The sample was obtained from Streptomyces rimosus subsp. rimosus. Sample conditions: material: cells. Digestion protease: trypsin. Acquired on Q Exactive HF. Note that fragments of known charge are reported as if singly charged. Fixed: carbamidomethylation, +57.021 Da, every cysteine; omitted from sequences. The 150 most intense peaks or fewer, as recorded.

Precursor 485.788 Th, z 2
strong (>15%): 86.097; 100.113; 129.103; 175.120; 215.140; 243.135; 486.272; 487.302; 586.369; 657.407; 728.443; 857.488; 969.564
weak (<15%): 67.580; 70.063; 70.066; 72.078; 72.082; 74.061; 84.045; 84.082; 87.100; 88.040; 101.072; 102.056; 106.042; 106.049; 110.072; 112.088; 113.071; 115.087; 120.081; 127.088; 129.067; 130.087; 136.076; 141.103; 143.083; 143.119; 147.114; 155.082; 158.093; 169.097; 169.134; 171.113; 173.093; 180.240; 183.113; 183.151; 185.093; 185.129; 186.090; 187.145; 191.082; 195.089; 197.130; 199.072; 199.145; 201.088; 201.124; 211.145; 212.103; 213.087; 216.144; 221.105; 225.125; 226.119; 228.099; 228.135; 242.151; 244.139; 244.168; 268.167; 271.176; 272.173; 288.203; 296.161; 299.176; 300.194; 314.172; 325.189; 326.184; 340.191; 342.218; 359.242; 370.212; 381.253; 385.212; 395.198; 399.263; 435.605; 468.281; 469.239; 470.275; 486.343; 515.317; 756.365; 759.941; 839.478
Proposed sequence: LEAAVQALR - 99%
Theoretical neutral mass: 969.5607 Da; Backbone bonds with an ion: 7 of 8; Organism: Streptomyces rimosus; Neutral mass: 969.561 Da
Ion assignments:
L/I immonium 86.097
y7 728.443
a2 215.140
b2 243.135
y1 175.120
y6 657.407
y8 857.488
y5 586.369
V immonium 72.082
E immonium 102.056
b3 314.172
y3 359.242
E-18 immonium 84.045
Q immonium 101.072
internal AA-28 115.087
internal AV-28 143.119
y8-18 839.478
y4-17 470.275
a2 M+1 216.144
b4 385.212
b2 M+1 244.139
y1-17 158.093
L/I immonium M+1 87.100
y2 288.203
internal EA 201.088
internal AV 171.113
internal AAVQ 370.212
internal AAV 242.151
R-17 immonium 112.088
b3-18 296.161
y2-17 271.176
internal VQ 228.135
internal AA 143.083
y3-17 342.218
internal EA-28 173.093
internal AL 185.129
b2-18 225.125